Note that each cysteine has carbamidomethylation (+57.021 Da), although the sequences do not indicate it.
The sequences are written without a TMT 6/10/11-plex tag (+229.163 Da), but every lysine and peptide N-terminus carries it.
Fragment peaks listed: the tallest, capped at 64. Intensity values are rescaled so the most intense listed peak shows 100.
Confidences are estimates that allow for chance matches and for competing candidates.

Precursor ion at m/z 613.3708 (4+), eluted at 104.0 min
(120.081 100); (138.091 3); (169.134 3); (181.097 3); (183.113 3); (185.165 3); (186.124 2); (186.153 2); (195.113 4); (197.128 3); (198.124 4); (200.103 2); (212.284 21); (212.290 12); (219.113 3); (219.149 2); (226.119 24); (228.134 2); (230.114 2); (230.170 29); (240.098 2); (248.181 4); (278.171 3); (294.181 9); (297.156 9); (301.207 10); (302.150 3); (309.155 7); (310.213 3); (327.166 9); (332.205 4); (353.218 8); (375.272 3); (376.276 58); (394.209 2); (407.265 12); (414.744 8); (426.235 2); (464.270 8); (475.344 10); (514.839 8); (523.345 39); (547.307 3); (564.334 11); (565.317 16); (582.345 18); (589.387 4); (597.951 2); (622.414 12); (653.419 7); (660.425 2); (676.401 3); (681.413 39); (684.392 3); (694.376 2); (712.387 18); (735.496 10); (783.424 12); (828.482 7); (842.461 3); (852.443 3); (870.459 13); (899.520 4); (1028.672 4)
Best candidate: APPSVFAQVPQAPPVLVFK (high)
Calculated monoisotopic mass: 2449.4503 Da
Error: +1.6 ppm
Explained intensity: 67%
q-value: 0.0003
Protein's organism: Mus musculus
Ions assigned:
(120.081 100) "imm F"; (138.091 3) "?"; (169.134 3) "int. VP-CO"; (181.097 3) "?"; (183.113 3) "?"; (185.165 3) "?"; (186.124 2) "?"; (186.153 2) "?"; (195.113 4) "int. PP"; (197.128 3) "int. VP"; (198.124 4) "int. PQ-CO"; (200.103 2) "int. AQ"; (212.284 21) "?"; (212.290 12) "?"; (219.113 3) "int. FA"; (219.149 2) "?"; (226.119 24) "int. PQ"; (228.134 2) "int. QV"; (230.114 2) "?"; (230.170 29) "intact tag"; (240.098 2) "?"; (248.181 4) "?"; (278.171 3) "?"; (294.181 9) "int. PPV"; (297.156 9) "int. PQA"; (301.207 10) "b1"; (302.150 3) "?"; (309.155 7) "?"; (310.213 3) "int. PVL"; (327.166 9) "?"; (332.205 4) "?"; (353.218 8) "?"; (375.272 3) "?"; (376.276 58) "y1"; (394.209 2) "int. PQAP"; (407.265 12) "int. PPVL"; (414.744 8) "?"; (426.235 2) "?"; (464.270 8) "?"; (475.344 10) "?"; (514.839 8) "y7^2"; (523.345 39) "y2"; (547.307 3) "?"; (564.334 11) "b4-H2O"; (565.317 16) "?"; (582.345 18) "b4"; (589.387 4) "?"; (597.951 2) "?"; (622.414 12) "y3"; (653.419 7) "a5"; (660.425 2) "?"; (676.401 3) "?"; (681.413 39) "b5"; (684.392 3) "?"; (694.376 2) "?"; (712.387 18) "?"; (735.496 10) "y4"; (783.424 12) "?"; (828.482 7) "b6"; (842.461 3) "?"; (852.443 3) "?"; (870.459 13) "?"; (899.520 4) "b7"; (1028.672 4) "y7"

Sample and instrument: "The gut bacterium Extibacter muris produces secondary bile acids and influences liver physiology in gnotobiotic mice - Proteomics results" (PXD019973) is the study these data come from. organism=Mus musculus. The enzyme used for digestion was trypsin. Instrument: Q Exactive HF.